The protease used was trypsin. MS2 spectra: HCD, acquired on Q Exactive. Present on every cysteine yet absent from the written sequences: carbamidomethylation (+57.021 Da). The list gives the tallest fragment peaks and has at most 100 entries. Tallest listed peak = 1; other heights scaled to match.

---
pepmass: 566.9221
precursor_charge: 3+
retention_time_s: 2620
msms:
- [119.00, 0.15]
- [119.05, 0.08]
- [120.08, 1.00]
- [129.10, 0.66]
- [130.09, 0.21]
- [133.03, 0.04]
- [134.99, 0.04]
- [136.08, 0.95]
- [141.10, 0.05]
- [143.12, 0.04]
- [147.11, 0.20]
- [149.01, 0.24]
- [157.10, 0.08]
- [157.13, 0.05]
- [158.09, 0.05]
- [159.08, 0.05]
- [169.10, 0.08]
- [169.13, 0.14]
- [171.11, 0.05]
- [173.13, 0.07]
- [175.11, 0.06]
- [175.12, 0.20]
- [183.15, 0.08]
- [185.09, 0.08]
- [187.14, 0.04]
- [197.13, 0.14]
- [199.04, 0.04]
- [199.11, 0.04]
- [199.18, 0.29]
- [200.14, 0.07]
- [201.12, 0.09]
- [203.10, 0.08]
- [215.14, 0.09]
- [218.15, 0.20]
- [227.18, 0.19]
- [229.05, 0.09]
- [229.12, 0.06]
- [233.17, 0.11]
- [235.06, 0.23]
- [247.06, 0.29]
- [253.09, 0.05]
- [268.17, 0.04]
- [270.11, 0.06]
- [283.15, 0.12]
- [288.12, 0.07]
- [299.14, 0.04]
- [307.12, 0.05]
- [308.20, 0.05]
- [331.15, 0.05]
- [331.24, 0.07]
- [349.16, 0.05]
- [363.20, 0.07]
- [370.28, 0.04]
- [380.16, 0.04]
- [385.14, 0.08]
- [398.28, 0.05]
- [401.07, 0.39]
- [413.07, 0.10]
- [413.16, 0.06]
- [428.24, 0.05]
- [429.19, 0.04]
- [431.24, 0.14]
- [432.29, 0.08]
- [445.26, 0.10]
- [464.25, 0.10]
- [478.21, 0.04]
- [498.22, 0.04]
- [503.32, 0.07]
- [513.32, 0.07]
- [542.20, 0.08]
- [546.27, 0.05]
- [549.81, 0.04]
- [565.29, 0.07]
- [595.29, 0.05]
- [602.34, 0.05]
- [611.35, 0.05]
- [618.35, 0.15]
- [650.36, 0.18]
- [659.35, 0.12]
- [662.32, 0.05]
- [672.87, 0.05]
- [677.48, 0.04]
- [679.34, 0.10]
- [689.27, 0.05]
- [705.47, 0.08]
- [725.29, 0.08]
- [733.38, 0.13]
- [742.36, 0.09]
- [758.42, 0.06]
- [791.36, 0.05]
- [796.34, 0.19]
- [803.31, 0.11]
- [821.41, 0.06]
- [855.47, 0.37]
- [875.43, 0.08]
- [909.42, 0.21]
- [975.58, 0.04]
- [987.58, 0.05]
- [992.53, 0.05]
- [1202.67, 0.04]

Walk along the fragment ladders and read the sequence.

For the precursor at m/z 566.9221 in charge state 3+, the neutral mass is 1697.744 Da.

y ladder, starting at 19.018 for water plus a proton, read from the C-terminus:
y1 147.11: +128.09 = K
y2 218.15: +71.04 = A
y3 331.24: +113.09 = L/I
y4 432.29: +101.05 = T
y5 503.32: +71.03 = A
y6 618.35: +115.03 = D
y7 733.38: +115.03 = D
Gap between the last y ion and the whole peptide (MH+): 965.37 = a stretch of undetermined residues

b ladder as read from the N-terminus, with a proton (1.007) as the base:
b 413.16: +412.15 = a stretch of undetermined residues
b 542.20: +129.04 = E
b 689.27: +147.07 = F
b 803.31: +114.04 = N

Given the precursor mass, the b ion at 803.31 and the y ion at 733.38 break bonds that are 163.07 apart: Y

Reading, N- to C-terminus: [412.15 Da]EFNYDDATLAK (unresolved stretches are given as masses). L = Leu or Ile.

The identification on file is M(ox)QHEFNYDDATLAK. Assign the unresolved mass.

M(ox)QH accounts for the 412.15 gap (calc. 412.153).
Peptide mass: 1697.736 Da (calculated).

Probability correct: 0.98
Peak identities:
  120.08 Imm-F
  129.10 y1-H2O
  130.09 y1-NH3
  136.08 Imm-Y
  147.11 y1
  200.14 y2-H2O
  201.12 y2-NH3
  218.15 y2
  270.11 int. DAT-H2O
  288.12 int. DAT
  331.24 y3
  349.16 b3-CH4SO
  413.16 b3
  432.29 y4
  503.32 y5
  542.20 b4
  618.35 y6
  689.27 b5
  733.38 y7
  803.31 b6
Probably mixed in: KGIVPPIHPVIDQQR (3+, m/z 566.34): y1 175.12, y3 431.24, b7 705.47, y6 758.42, y7 855.47, y8 992.53, y10 1202.67